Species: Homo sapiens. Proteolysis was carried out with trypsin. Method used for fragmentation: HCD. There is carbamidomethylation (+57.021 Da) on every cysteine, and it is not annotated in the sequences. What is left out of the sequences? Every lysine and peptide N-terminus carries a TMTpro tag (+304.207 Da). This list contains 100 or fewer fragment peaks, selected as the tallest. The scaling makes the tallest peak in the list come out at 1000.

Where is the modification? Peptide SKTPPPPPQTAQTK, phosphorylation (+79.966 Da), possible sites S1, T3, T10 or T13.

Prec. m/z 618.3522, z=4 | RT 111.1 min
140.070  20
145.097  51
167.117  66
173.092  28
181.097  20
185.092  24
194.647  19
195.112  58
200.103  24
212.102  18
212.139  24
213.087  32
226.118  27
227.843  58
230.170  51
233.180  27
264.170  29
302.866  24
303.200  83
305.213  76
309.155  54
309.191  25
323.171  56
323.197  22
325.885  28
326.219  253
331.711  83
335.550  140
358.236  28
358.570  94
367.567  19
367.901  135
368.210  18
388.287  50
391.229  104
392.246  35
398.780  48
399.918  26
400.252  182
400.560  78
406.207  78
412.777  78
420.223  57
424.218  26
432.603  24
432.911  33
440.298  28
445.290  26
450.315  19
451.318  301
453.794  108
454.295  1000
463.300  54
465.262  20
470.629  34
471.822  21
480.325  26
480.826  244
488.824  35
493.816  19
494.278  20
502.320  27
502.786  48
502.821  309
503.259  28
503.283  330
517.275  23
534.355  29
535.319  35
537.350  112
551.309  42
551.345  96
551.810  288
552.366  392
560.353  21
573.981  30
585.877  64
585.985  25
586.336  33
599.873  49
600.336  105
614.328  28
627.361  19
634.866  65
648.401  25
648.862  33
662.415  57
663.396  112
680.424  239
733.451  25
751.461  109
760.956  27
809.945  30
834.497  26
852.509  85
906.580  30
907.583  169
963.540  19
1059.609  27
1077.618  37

The site turns out to be T3: SKT[Phospho]PPPPPQTAQTK. With the modification on T3 there is a fit to b1 at 392.246 and b2^2+ at 412.777; with it on S1 there is not. The modification must be on T3, not on T10, to fit b3^2+ at 503.283, b4^2+ at 551.810 and b5^2+ at 600.336. Ion evidence (b3^2+ at 503.283, b4^2+ at 551.810 and y2 at 552.366) fits T3, not T13.

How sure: 98%
Fragment annotation: 454.295 [b3-H3PO4^2+]; 552.366 [y2]; 503.283 [b3^2+]; 502.821 [b4-H3PO4^2+]; 451.318 [y1]; 551.810 [b4^2+]; 680.424 [y3]; 907.583 [b3-H3PO4]; 663.396 [y3-NH3]; 751.461 [y4]; 600.336 [b5^2+]; 551.345 [b5-H3PO4^2+]; 852.509 [y5]; 331.711 [y3-H2O^2+]; 412.777 [b2^2+]; 305.213 [whole tag]; 167.117 [int. PP-CO]; 195.112 [int. PP]; 420.223 [int. PPPQ]; 662.415 [y3-H2O]; 323.171 [int. PPQ]; 145.097 [int. TA-CO]; 599.873 [b6-H3PO4^2+]; 1077.618 [y7]; 392.246 [b1]; 648.862 [b6^2+]; 809.945 [b9^2+]; 534.355 [y2-H2O]; 173.092 [int. TA]; 614.328 [int. PPPPPQ]; 226.118 [int. PQ]; 1059.609 [y7-H2O]; 760.956 [b9-H3PO4^2+]; 424.218 [int. PPQT]; 834.497 [y5-H2O]; 733.451 [y4-H2O]; 648.401 [b7-H3PO4^2+]; 200.103 [int. AQ]; 517.275 [int. PPPPQ]; 494.278 [b3-H2O^2+]; 963.540 [y6-NH3]; 627.361 [y9-H2O^2+]